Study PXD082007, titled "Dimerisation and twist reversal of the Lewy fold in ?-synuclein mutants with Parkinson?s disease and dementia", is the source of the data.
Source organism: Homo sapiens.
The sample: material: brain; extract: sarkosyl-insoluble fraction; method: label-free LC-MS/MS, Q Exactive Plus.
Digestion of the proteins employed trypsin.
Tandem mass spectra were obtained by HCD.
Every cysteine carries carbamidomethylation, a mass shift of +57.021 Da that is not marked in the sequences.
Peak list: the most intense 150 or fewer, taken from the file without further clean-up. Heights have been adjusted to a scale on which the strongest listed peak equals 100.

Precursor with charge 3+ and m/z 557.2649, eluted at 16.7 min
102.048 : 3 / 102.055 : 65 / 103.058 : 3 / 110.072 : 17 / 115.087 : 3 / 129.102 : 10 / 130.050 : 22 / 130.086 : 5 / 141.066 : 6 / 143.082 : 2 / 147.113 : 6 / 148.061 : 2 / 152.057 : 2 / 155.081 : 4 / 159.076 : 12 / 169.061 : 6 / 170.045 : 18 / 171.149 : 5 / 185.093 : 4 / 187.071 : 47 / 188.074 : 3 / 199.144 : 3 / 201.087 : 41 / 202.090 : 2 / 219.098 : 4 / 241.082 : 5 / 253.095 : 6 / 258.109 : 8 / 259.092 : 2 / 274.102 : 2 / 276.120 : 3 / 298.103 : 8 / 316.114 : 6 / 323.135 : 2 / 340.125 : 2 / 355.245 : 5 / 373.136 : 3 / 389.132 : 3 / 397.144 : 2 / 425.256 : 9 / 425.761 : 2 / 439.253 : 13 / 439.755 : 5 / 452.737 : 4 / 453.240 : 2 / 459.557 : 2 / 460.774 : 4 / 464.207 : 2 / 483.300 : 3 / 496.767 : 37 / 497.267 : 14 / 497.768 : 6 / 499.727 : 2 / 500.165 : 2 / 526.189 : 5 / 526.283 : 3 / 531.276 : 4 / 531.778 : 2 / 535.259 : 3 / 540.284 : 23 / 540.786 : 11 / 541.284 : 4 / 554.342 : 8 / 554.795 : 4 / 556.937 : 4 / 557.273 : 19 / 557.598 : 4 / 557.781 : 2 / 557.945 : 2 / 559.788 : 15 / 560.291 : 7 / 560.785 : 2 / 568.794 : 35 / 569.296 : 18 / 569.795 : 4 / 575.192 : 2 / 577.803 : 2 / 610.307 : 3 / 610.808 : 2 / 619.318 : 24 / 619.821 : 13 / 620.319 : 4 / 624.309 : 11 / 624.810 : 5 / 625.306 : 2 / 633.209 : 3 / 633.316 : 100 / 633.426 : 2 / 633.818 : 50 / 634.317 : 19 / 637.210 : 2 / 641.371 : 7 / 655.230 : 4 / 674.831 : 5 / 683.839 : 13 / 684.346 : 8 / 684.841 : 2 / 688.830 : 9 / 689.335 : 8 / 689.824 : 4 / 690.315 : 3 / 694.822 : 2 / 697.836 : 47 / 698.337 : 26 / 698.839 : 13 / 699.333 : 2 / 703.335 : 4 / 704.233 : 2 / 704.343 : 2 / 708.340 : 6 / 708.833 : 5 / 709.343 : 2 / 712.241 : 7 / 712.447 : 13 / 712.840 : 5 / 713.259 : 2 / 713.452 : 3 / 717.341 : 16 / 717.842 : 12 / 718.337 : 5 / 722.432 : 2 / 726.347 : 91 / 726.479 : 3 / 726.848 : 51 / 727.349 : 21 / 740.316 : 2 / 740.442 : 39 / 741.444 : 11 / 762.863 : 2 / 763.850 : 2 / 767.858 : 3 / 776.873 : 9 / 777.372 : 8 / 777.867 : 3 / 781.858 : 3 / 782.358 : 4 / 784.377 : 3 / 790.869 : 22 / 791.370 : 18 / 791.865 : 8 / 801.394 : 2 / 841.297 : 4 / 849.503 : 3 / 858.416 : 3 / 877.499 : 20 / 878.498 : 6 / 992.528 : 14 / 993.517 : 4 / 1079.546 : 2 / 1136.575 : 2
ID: VVRQASVHDSGEEGEA 0.99
Molecular formula: C67H108N22O28
Calculated mass: 1668.7703 Da
Backbone bonds with an ion: 14 of 15
Protein match: Protein phosphatase Slingshot homolog 3 (SSH3, Q8TE77)
Measured neutral mass: 1668.773 Da
Peak assignments: 219.098 (y(2)); 276.120 (y(3)); 199.144 (b(2)); 355.245 (b(3)); 483.300 (b(4)); 554.342 (b(5)); 641.371 (b(6)); 740.442 (b(7)); 877.499 (b(8)); 439.253 (b(8)++); 992.528 (b(9)); 496.767 (b(9)++); 540.284 (b(10)++); 1136.575 (b(11)); 568.794 (b(11)++); 633.316 (b(12)++); 697.836 (b(13)++); 726.347 (b(14)++); 790.869 (b(15)++); 201.087 (y(2)-H2O); 258.109 (y(3)-H2O); 722.432 (b(7)-H2O); 531.276 (b(10)-H2O++); 559.788 (b(11)-H2O++); 624.309 (b(12)-H2O++); 688.830 (b(13)-H2O++); 717.341 (b(14)-H2O++); 781.858 (b(15)-H2O++); 782.358 (b(15)-NH3++); 171.149 (a(2)); 712.447 (a(7)); 849.503 (a(8)); 141.066 (internal AS-H2O); 159.076 (internal AS); 169.061 (internal GE-H2O); 187.071 (internal GE); 241.082 (internal EE-H2O); 253.095 (internal HD); 259.092 (internal EE); 274.102 (internal SGE); 298.103 (internal GEE-H2O); 316.114 (internal GEE); 340.125 (internal HDS); 373.136 (internal GEEG); 389.132 (internal DSGE); 397.144 (internal HDSG); 102.055 (E immonium); 110.072 (H immonium); 103.058 (E immonium iso1); 188.074 (internal GE iso1); 202.090 (y(2)-H2O iso1); 439.755 (b(8)++ iso1); 497.267 (b(9)++ iso1); 497.768 (b(9)++ iso2); 531.778 (b(10)-H2O++ iso1); 540.786 (b(10)++ iso1); 541.284 (b(10)++ iso2); 560.291 (b(11)-H2O++ iso1); 569.296 (b(11)++ iso1); 569.795 (b(11)++ iso2); 624.810 (b(12)-H2O++ iso1); 625.306 (b(12)-H2O++ iso2); 633.818 (b(12)++ iso1); 634.317 (b(12)++ iso2); 689.335 (b(13)-H2O++ iso1); 698.337 (b(13)++ iso1); 698.839 (b(13)++ iso2); 713.452 (a(7) iso1); 717.842 (b(14)-H2O++ iso1); 718.337 (b(14)-H2O++ iso2); 726.848 (b(14)++ iso1); 727.349 (b(14)++ iso2); 741.444 (b(7) iso1); 791.370 (b(15)++ iso1); 791.865 (b(15)++ iso2); 878.498 (b(8) iso1)